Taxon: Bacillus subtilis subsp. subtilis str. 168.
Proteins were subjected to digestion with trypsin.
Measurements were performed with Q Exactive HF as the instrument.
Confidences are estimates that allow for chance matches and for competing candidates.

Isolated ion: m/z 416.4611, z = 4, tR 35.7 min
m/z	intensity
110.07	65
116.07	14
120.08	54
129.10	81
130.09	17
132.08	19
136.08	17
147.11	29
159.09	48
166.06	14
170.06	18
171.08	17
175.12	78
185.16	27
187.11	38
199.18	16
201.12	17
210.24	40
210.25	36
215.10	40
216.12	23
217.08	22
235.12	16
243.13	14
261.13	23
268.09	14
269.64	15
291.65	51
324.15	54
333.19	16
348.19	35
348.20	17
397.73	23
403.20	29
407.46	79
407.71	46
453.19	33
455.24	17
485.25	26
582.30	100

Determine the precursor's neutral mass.
Computed: 1661.815 Da. Method: (m/z − 1.00728) × 4.

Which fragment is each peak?
147.11 -> y1 | 348.19 -> y4 | 485.25 -> y5 | 243.13 -> y5^2 | 582.30 -> y6 | 291.65 -> y6^2 | 348.20 -> y7^2 | 397.73 -> y8^2 | 455.24 -> y9^2 | 324.15 -> b2 | 453.19 -> b3 | 129.10 -> y1-H2O | 130.09 -> y1-NH3 | 110.07 -> imm(H) | 159.09 -> imm(W)

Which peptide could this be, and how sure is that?
1. WHELSTDVLPHGGSK: 99%